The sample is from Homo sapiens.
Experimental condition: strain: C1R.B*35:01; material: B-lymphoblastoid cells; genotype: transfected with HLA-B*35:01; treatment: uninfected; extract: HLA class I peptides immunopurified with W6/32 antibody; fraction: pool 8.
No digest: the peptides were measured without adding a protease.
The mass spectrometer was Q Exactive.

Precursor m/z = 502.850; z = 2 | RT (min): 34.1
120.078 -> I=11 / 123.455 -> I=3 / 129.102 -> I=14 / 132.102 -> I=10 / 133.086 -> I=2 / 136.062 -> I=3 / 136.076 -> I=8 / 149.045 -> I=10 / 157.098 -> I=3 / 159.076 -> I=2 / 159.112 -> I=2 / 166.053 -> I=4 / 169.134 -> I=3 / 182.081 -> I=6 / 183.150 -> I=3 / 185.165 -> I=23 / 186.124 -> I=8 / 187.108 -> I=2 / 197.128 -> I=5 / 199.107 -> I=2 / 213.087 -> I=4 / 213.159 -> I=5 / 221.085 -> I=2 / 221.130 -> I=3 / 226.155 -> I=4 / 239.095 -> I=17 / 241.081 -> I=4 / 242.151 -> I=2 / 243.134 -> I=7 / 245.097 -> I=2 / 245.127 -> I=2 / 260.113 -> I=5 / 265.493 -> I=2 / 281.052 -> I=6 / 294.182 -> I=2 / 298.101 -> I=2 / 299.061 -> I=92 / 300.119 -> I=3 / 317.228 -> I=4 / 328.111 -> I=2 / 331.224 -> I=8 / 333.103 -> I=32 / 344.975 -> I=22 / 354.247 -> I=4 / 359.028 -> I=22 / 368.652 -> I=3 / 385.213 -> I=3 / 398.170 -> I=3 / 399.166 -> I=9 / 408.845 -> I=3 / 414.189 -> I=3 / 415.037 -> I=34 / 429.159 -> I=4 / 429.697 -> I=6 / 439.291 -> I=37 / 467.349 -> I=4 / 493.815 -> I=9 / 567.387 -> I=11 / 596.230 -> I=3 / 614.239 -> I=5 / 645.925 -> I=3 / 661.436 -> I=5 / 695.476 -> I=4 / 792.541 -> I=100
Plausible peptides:
- IVPKKPPLL (confidence 95%)
Modified residues: none; Chemical formula: C50H89N11O10; Calculated mass: 1003.6794 Da; Bond coverage: 5 of 8; Taxon: Homo sapiens; Measured neutral mass: 1003.685 Da; Order taken from the database: I1-V2, P6-L8
Labelled peaks:
120.078 -> I=11 ? / 123.455 -> I=3 ? / 129.102 -> I=14 ? / 132.102 -> I=10 y1 / 133.086 -> I=2 ? / 136.062 -> I=3 ? / 136.076 -> I=8 ? / 149.045 -> I=10 ? / 157.098 -> I=3 ? / 159.076 -> I=2 ? / 159.112 -> I=2 ? / 166.053 -> I=4 ? / 169.134 -> I=3 ? / 182.081 -> I=6 ? / 183.150 -> I=3 ? / 185.165 -> I=23 a2 / 186.124 -> I=8 ? / 187.108 -> I=2 ? / 197.128 -> I=5 ? / 199.107 -> I=2 ? / 213.087 -> I=4 ? / 213.159 -> I=5 b2 / 221.085 -> I=2 ? / 221.130 -> I=3 ? / 226.155 -> I=4 ? / 239.095 -> I=17 ? / 241.081 -> I=4 ? / 242.151 -> I=2 ? / 243.134 -> I=7 ? / 245.097 -> I=2 ? / 245.127 -> I=2 ? / 260.113 -> I=5 ? / 265.493 -> I=2 ? / 281.052 -> I=6 ? / 294.182 -> I=2 ? / 298.101 -> I=2 ? / 299.061 -> I=92 ? / 300.119 -> I=3 ? / 317.228 -> I=4 ? / 328.111 -> I=2 ? / 331.224 -> I=8 ? / 333.103 -> I=32 ? / 344.975 -> I=22 ? / 354.247 -> I=4 internal-PKK / 359.028 -> I=22 ? / 368.652 -> I=3 ? / 385.213 -> I=3 ? / 398.170 -> I=3 ? / 399.166 -> I=9 ? / 408.845 -> I=3 ? / 414.189 -> I=3 ? / 415.037 -> I=34 ? / 429.159 -> I=4 ? / 429.697 -> I=6 ? / 439.291 -> I=37 y4 / 467.349 -> I=4 ? / 493.815 -> I=9 ? / 567.387 -> I=11 y5 / 596.230 -> I=3 ? / 614.239 -> I=5 ? / 645.925 -> I=3 ? / 661.436 -> I=5 internal-PKKPPL / 695.476 -> I=4 y6 / 792.541 -> I=100 y7